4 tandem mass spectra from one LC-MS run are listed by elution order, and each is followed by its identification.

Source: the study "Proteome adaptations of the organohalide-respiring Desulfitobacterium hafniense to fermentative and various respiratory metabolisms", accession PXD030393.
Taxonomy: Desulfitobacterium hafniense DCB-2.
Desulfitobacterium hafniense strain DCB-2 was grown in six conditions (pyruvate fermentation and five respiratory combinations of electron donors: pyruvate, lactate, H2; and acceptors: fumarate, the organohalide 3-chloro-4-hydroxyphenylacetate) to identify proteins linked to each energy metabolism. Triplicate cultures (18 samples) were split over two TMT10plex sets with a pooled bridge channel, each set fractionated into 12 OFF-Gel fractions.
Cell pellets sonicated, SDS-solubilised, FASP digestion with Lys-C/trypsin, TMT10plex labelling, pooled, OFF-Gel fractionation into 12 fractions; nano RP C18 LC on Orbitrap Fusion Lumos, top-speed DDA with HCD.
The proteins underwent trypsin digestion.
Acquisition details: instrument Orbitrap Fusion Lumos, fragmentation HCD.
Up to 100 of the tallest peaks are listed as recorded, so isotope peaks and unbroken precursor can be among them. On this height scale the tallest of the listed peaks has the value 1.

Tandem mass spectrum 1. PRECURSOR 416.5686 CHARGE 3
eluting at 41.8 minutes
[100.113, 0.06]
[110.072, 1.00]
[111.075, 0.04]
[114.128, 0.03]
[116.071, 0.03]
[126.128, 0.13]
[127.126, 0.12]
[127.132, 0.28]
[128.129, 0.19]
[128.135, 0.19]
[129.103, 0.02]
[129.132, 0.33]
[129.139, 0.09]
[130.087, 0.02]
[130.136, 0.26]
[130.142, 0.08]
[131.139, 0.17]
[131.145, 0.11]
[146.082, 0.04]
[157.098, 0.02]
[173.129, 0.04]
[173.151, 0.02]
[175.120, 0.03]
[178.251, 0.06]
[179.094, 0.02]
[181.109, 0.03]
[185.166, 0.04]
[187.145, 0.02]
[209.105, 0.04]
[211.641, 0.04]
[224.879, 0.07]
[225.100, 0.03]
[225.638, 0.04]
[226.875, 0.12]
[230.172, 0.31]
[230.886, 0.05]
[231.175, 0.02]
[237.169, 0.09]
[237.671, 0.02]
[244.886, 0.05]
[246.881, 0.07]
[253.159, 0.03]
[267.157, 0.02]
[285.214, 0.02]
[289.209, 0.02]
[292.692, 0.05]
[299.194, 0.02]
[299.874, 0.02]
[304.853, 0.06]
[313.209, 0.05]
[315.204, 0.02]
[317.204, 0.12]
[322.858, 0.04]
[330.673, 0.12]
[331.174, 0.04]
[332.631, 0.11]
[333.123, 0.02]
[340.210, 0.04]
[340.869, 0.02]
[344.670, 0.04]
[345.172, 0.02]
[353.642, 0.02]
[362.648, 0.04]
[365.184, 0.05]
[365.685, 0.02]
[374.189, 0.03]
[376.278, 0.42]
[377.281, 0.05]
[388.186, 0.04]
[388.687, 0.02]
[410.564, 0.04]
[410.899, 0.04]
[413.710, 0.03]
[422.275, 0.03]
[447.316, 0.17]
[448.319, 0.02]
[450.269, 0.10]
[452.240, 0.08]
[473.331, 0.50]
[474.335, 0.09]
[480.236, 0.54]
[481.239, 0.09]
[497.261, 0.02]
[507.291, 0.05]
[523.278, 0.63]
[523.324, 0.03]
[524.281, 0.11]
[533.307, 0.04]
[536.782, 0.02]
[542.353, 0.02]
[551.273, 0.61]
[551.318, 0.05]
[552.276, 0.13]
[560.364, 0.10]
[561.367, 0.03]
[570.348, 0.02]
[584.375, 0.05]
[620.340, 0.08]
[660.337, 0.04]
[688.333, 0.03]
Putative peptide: (+229.16)-SM(+31.99)AHSPK(+229.16)
Certainty: 90%
Mods: a TMT 6/10/11-plex tag on the N-terminus, dioxidation on M2 and a TMT 6/10/11-plex tag on K7
Formula: C47[13C]8H92N12[15N]2O16S
Precursor mass error: +7.5 ppm
Cleavages seen: 6 of 6
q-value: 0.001
Precursor neutral mass: 1246.684 Da
Peak annotations:
* 110.07 = immonium H
* 111.08 = immonium H isotope
* 126.13 = reporter
* 127.13 = reporter
* 127.13 = reporter
* 128.13 = reporter
* 128.14 = reporter
* 129.13 = reporter
* 129.14 = reporter
* 130.14 = reporter
* 130.14 = reporter
* 131.14 = reporter
* 131.15 = reporter
* 181.11 = int. AH-CO
* 209.11 = int. AH
* 225.10 = int. HS
* 230.17 = tag ion
* 231.18 = tag ion isotope
* 237.17 = y2++
* 237.67 = y2++ isotope
* 289.21 = a1+
* 317.20 = b1+
* 340.21 = y4-H2O++
* 344.67 = b4++
* 345.17 = b4++ isotope
* 376.28 = y1+
* 377.28 = y1+ isotope
* 388.19 = b5++
* 388.69 = b5++ isotope
* 410.56 = parent-H2O+++
* 410.90 = parent-H2O+++ isotope
* 452.24 = a2+
* 473.33 = y2+
* 474.34 = y2+ isotope
* 480.24 = b2+
* 481.24 = b2+ isotope
* 523.28 = a3+
* 524.28 = a3+ isotope
* 542.35 = y3-H2O+
* 551.27 = b3+
* 552.28 = b3+ isotope
* 560.36 = y3+
* 561.37 = y3+ isotope
* 660.34 = a4+
* 688.33 = b4+

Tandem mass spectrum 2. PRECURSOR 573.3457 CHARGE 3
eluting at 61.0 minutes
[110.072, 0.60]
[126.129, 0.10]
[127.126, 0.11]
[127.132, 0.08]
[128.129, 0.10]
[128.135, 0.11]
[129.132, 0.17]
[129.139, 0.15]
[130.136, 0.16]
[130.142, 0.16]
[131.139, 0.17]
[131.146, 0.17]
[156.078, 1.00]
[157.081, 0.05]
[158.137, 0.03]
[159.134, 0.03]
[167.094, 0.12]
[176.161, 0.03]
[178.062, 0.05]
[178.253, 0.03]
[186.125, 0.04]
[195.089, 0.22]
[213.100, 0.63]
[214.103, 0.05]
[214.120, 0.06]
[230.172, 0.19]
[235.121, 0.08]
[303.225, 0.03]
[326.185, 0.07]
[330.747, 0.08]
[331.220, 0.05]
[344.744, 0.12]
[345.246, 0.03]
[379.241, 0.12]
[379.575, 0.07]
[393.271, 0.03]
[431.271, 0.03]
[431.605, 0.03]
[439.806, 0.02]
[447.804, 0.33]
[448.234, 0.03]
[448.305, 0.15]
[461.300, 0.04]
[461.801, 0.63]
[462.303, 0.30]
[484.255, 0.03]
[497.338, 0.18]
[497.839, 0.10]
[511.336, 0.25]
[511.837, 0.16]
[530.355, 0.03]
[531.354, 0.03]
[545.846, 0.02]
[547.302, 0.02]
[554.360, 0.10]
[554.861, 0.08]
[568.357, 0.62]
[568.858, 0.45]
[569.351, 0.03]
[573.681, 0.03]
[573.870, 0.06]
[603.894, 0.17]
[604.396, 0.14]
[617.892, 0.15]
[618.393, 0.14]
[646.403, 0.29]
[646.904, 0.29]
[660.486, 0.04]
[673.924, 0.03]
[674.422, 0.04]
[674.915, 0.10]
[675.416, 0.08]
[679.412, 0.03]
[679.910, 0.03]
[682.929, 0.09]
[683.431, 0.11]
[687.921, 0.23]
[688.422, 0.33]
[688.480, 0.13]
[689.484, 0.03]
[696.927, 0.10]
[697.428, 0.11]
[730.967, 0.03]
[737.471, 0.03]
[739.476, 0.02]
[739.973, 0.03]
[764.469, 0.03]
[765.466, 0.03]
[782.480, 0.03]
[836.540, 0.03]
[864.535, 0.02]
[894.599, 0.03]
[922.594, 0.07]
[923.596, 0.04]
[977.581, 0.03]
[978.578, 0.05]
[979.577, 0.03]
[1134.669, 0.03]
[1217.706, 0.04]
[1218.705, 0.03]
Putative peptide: (+229.16)-TK(+229.16)PHVNVGTIGH
Certainty: 99%
Mods: a TMT 6/10/11-plex tag on the N-terminus and a TMT 6/10/11-plex tag on K2
Formula: C71[13C]8H130N20[15N]2O20
Precursor mass error: +6.5 ppm
Cleavages seen: 11 of 11
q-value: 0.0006
Precursor neutral mass: 1717.015 Da
Peak annotations:
* 110.07 = immonium H
* 126.13 = reporter
* 127.13 = reporter
* 127.13 = reporter
* 128.13 = reporter
* 128.14 = reporter
* 129.13 = reporter
* 129.14 = reporter
* 130.14 = reporter
* 130.14 = reporter
* 131.14 = reporter
* 131.15 = reporter
* 156.08 = y1+
* 157.08 = y1+ isotope
* 195.09 = y2-H2O+
* 213.10 = y2+
* 214.10 = y2+ isotope
* 214.12 = y4++
* 230.17 = tag ion
* 235.12 = int. PH
* 303.23 = a1+
* 326.19 = y3+
* 331.22 = b1+
* 344.74 = b2++
* 345.25 = b2++ isotope
* 393.27 = b3++
* 448.23 = int. PHVN
* 461.80 = b4++
* 462.30 = b4++ isotope
* 484.26 = y5+
* 511.34 = b5++
* 511.84 = b5++ isotope
* 547.30 = int. PHVNV
* 568.36 = b6++
* 568.86 = b6++ isotope
* 617.89 = b7++
* 618.39 = b7++ isotope
* 646.40 = b8++
* 646.90 = b8++ isotope
* 660.49 = a2+
* 687.92 = b9-H2O++
* 688.42 = b9-H2O++ isotope
* 688.48 = b2+
* 689.48 = b2+ isotope
* 696.93 = b9++
* 697.43 = b9++ isotope
* 894.60 = a4+
* 922.59 = b4+
* 923.60 = b4+ isotope

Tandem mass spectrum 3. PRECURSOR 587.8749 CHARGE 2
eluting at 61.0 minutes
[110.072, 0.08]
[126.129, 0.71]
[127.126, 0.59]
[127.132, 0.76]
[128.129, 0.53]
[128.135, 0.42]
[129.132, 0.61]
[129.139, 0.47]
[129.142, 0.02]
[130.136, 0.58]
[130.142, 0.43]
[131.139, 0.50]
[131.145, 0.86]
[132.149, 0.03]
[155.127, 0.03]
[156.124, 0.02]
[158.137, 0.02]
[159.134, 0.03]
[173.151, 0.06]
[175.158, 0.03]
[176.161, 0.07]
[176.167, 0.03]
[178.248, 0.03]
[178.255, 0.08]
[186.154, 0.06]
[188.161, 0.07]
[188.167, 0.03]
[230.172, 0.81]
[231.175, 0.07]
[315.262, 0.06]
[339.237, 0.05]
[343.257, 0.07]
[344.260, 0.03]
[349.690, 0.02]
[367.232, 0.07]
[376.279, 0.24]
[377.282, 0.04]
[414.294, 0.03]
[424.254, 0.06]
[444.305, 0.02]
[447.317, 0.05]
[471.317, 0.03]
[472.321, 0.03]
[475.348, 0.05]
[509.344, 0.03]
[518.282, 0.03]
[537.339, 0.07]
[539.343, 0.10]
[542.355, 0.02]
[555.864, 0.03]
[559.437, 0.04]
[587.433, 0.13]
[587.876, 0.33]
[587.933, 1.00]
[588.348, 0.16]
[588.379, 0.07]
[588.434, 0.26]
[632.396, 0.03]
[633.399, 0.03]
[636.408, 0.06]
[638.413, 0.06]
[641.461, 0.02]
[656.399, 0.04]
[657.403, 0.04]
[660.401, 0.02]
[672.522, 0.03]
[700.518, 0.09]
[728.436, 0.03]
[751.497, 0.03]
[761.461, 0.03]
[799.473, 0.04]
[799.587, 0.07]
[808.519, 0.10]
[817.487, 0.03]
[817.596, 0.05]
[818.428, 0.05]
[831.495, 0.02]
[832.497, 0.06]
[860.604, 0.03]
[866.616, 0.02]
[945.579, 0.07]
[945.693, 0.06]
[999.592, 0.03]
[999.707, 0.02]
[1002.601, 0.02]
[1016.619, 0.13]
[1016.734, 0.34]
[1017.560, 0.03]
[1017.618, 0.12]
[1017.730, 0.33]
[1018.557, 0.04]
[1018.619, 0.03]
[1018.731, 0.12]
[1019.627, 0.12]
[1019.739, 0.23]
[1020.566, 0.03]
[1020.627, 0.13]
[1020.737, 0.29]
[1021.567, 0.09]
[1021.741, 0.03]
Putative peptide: (+229.16)-LAGANAAK(+229.16) with an M+1 precursor
Certainty: 85%
Mods: a TMT 6/10/11-plex tag on the N-terminus and a TMT 6/10/11-plex tag on K8
Formula: C46[13C]8H94N12[15N]2O14
Cleavages seen: 7 of 7
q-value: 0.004
Precursor neutral mass: 1173.735 Da (M+1 peak)
Peak annotations:
* 126.13 = reporter
* 127.13 = reporter
* 127.13 = reporter
* 128.13 = reporter
* 128.14 = reporter
* 129.13 = reporter
* 129.14 = reporter
* 129.14 = reporter
* 130.14 = reporter
* 130.14 = reporter
* 131.14 = reporter
* 131.15 = reporter
* 132.15 = reporter isotope
* 230.17 = tag ion
* 231.18 = tag ion isotope
* 315.26 = a1+
* 343.26 = b1+
* 344.26 = b1+ isotope
* 376.28 = y1+
* 377.28 = y1+ isotope
* 414.29 = b2+
* 447.32 = y2+
* 471.32 = b3+
* 542.36 = b4+
* 632.40 = y4+
* 633.40 = y4+ isotope
* 656.40 = b5+
* 657.40 = b5+ isotope
* 831.50 = y7+
* 832.50 = y7+ isotope

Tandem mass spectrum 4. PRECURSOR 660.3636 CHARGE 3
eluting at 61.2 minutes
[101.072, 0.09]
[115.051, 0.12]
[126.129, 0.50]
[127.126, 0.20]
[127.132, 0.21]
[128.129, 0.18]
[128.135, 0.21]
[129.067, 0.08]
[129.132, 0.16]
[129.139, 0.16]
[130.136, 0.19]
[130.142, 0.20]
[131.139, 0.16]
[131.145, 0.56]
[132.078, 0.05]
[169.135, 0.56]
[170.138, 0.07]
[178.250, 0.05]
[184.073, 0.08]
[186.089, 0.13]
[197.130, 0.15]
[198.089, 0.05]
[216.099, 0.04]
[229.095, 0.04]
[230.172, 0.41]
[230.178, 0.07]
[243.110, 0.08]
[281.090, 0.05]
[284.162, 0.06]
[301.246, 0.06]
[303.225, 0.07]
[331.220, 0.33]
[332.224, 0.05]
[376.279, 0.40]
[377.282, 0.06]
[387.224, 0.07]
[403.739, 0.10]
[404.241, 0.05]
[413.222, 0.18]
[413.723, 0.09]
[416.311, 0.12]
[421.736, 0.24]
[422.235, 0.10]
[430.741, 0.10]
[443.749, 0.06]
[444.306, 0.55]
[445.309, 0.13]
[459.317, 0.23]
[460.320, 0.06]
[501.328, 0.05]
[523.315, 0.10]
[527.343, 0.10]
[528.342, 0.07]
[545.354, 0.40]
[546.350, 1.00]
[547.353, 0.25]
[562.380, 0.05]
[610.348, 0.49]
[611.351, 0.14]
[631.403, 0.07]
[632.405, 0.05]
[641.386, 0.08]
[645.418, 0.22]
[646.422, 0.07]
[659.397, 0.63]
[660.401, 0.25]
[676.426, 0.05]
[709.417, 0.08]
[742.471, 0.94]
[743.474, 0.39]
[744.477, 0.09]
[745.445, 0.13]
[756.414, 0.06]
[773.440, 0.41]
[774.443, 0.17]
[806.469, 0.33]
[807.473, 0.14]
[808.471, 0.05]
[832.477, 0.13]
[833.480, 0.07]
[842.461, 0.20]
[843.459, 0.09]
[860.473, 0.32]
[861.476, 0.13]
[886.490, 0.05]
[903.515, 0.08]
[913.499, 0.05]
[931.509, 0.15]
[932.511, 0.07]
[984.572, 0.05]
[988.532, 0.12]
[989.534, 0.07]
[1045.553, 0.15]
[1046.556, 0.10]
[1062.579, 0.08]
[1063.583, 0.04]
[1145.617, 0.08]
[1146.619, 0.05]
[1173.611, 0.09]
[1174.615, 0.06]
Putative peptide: (+229.16)-TITNNSAGGQPVSM(+15.99)K(+229.16)
Certainty: 99%
Mods: a TMT 6/10/11-plex tag on the N-terminus, oxidation on M14 and a TMT 6/10/11-plex tag on K15
Formula: C77[13C]8H145N21[15N]2O28S
Precursor mass error: +6.6 ppm
Cleavages seen: 13 of 14
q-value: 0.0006
Precursor neutral mass: 1978.069 Da
Peak annotations:
* 101.07 = immonium Q
* 115.05 = int. GG
* 126.13 = reporter
* 127.13 = reporter
* 127.13 = reporter
* 128.13 = reporter
* 128.14 = reporter
* 129.07 = int. AG
* 129.13 = reporter
* 129.14 = reporter
* 130.14 = reporter
* 130.14 = reporter
* 131.14 = reporter
* 131.15 = reporter
* 169.14 = int. PV-CO
* 170.14 = int. PV-CO isotope
* 186.09 = int. GQ
* 197.13 = int. PV
* 198.09 = int. TN-H2O
* 216.10 = int. TN
* 229.10 = int. NN
* 230.17 = tag ion
* 243.11 = int. GGQ
* 284.16 = int. PVS
* 303.23 = a1+
* 331.22 = b1+
* 332.22 = b1+ isotope
* 376.28 = y1+
* 377.28 = y1+ isotope
* 403.74 = y5++
* 404.24 = y5++ isotope
* 416.31 = a2+
* 444.31 = b2+
* 445.31 = b2+ isotope
* 459.32 = y2-CH4SO+
* 460.32 = y2-CH4SO+ isotope
* 523.32 = y2+
* 527.34 = b3-H2O+
* 528.34 = b3-H2O+ isotope
* 545.35 = b3+
* 546.35 = y3-CH4SO+
* 547.35 = y3-CH4SO+ isotope
* 610.35 = y3+
* 611.35 = y3+ isotope
* 641.39 = b4-H2O+
* 645.42 = y4-CH4SO+
* 646.42 = y4-CH4SO+ isotope
* 709.42 = y4+
* 742.47 = y5-CH4SO+
* 743.47 = y5-CH4SO+ isotope
* 744.48 = y5-CH4SO+ 2nd isotope
* 745.45 = a5+
* 756.41 = b5-NH3+
* 773.44 = b5+
* 774.44 = b5+ isotope
* 806.47 = y5+
* 807.47 = y5+ isotope
* 808.47 = y5+ 2nd isotope
* 832.48 = a6+
* 833.48 = a6+ isotope
* 842.46 = b6-H2O+
* 843.46 = b6-H2O+ isotope
* 860.47 = b6+
* 861.48 = b6+ isotope
* 903.52 = a7+
* 913.50 = b7-H2O+
* 931.51 = b7+
* 932.51 = b7+ isotope
* 984.57 = y8-CH4SO+
* 988.53 = b8+
* 989.53 = b8+ isotope
* 1045.55 = b9+
* 1046.56 = b9+ isotope
* 1145.62 = a10+
* 1146.62 = a10+ isotope
* 1173.61 = b10+
* 1174.62 = b10+ isotope